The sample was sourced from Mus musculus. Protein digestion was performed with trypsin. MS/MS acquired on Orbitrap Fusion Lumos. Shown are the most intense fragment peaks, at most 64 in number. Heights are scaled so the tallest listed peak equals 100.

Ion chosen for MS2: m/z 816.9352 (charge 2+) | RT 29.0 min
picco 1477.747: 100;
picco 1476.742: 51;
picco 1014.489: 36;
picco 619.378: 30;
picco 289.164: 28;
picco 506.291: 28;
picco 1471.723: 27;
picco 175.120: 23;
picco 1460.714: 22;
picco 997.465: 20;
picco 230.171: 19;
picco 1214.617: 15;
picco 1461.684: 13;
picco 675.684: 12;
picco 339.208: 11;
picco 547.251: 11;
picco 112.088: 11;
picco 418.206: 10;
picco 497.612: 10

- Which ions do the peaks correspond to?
    1014.489 y8
  619.378 b3
  289.164 y2
  506.291 b2
  175.120 y1
  997.465 y8-NH3
  1214.617 y10
  547.251 y4
  112.088 immonium R-NH3
  418.206 y3

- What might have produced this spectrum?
  [TMTpro]-NSLPLQEEENR
Assignment confidence: 99%
Close rivals: n/a

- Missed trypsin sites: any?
  No.